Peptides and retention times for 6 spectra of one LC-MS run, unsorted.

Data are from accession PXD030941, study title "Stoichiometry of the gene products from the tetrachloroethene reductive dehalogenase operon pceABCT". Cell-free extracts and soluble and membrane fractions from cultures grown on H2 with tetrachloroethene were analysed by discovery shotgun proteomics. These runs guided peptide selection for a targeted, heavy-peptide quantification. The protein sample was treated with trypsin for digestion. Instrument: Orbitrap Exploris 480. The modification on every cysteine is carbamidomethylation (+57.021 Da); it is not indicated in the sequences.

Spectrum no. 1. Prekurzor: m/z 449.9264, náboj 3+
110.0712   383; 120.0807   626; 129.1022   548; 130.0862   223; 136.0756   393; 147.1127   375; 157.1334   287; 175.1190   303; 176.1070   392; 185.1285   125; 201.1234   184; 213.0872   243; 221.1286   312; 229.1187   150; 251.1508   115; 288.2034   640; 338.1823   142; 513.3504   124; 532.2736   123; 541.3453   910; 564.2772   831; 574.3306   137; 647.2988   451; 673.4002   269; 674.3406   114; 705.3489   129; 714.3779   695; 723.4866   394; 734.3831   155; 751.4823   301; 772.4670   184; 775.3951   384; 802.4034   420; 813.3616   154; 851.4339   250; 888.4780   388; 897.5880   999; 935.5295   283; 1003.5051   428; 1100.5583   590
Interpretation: ALVEYVVNQGKK 99%
Annotated peaks: 129.1022 is y1-H2O, 130.0862 is y1-NH3, 136.0756 is Y immonium, 147.1127 is y1, 157.1334 is a2, 185.1285 is b2, 574.3306 is y5, 673.4002 is y6, 772.4670 is y7, 888.4780 is b8, 935.5295 is y8
Likely also present: FTPDLKDEDIR (3+, m/z 450.23): 175.1190 is y1, 288.2034 is y2, 532.2736 is y4, 647.2988 is y5, 775.3951 is y6, 1003.5051 is y8, 1100.5583 is y9
Elution time: 50.7 minutes

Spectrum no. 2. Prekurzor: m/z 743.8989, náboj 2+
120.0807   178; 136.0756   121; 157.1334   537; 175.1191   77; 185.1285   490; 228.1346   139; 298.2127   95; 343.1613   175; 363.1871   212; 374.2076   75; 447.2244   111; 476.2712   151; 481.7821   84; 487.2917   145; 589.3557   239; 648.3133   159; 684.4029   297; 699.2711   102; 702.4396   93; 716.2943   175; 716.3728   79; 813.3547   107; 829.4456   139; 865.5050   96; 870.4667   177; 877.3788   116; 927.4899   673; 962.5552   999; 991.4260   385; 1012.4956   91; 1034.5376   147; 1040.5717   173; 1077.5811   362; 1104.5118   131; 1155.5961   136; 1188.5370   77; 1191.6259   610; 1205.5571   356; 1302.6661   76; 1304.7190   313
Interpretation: ALFDLGGEPVAEIR 99%
Annotated peaks: 120.0807 is F immonium, 157.1334 is a2, 175.1191 is y1, 185.1285 is b2, 228.1346 is internal-LGG, 343.1613 is internal-DLGG, 447.2244 is b4, 684.4029 is y6, 870.4667 is y8, 927.4899 is y9, 1040.5717 is y10, 1155.5961 is y11, 1302.6661 is y12
Elution time: 68.8 minutes

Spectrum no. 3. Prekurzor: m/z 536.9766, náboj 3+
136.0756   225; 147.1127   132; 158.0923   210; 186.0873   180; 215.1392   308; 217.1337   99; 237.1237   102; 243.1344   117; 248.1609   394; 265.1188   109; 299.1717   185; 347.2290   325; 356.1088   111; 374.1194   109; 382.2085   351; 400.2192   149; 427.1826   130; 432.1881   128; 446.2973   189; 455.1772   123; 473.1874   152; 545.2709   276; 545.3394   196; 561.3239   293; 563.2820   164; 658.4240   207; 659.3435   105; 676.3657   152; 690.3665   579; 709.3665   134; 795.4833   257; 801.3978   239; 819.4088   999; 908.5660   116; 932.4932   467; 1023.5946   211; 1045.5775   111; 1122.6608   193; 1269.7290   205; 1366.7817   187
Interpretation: EIPFVDLHIISVAR 99%
Annotated peaks: 158.0923 is y1-NH3, 215.1392 is a2, 243.1344 is b2, 545.3394 is y5, 658.4240 is y6, 709.3665 is internal-PFVDLH, 795.4833 is y7, 908.5660 is y8, 1023.5946 is y9, 1122.6608 is y10, 1269.7290 is y11, 1366.7817 is y12
Likely also present: NALTYLLEEDVVTK (3+, m/z 536.62): 147.1127 is y1, 186.0873 is b2, 248.1609 is y2, 299.1717 is b3, 347.2290 is y3, 400.2192 is b4, 446.2973 is y4, 561.3239 is y5, 563.2820 is b5, 676.3657 is b6, 690.3665 is y6, 819.4088 is y7, 932.4932 is y8, 1045.5775 is y9
Elution time: 71.4 minutes

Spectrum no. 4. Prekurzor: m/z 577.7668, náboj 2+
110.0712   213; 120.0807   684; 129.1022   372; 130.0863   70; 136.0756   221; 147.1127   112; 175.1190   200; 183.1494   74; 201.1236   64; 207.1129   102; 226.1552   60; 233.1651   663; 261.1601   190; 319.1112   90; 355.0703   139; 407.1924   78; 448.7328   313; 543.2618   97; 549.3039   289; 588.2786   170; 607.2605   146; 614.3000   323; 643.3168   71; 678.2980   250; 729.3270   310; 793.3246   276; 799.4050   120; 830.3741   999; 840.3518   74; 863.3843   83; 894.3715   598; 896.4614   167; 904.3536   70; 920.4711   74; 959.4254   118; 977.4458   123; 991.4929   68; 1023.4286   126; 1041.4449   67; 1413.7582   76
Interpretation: LFTDANNGM(ox)R 99%
Annotated peaks: 120.0807 is F immonium, 175.1190 is y1, 233.1651 is a2, 261.1601 is b2, 543.2618 is y5-CH4SO, 607.2605 is y5, 614.3000 is y6-CH4SO, 678.2980 is y6, 729.3270 is y7-CH4SO, 793.3246 is y7, 830.3741 is y8-CH4SO, 894.3715 is y8, 977.4458 is y9-CH4SO, 1023.4286 is y9-H2O, 1041.4449 is y9
Elution time: 43.4 minutes

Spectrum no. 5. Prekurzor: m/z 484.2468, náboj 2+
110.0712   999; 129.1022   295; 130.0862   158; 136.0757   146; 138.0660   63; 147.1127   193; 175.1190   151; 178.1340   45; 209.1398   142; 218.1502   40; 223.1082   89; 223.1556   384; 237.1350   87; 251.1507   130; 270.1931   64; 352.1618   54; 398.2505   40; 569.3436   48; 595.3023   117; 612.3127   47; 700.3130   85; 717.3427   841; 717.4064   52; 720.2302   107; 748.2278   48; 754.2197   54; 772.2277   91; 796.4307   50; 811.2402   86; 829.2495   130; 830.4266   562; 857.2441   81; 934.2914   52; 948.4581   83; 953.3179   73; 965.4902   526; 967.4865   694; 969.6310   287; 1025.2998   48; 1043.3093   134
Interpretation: HINNQWR 90%
Annotated peaks: 110.0712 is H immonium, 175.1190 is y1, 223.1556 is a2, 251.1507 is b2, 700.3130 is y5-NH3, 717.3427 is y5, 830.4266 is y6, 967.4865 is prec
Elution time: 34.9 minutes

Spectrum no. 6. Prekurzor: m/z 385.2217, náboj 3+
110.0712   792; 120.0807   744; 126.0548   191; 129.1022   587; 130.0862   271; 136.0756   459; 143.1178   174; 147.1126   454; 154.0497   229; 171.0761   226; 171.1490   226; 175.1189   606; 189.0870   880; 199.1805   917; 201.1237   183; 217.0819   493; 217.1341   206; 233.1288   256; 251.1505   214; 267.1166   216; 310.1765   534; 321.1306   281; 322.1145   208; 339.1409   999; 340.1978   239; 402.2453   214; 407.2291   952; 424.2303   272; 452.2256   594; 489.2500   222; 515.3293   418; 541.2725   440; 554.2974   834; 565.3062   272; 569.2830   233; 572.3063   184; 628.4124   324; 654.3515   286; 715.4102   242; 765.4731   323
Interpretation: LM(ox)QHLLVQR 99%
Annotated peaks: 110.0712 is H immonium, 175.1189 is y1, 233.1288 is a2, 402.2453 is y3, 515.3293 is y4, 628.4124 is y5, 765.4731 is y6
Elution time: 45.0 minutes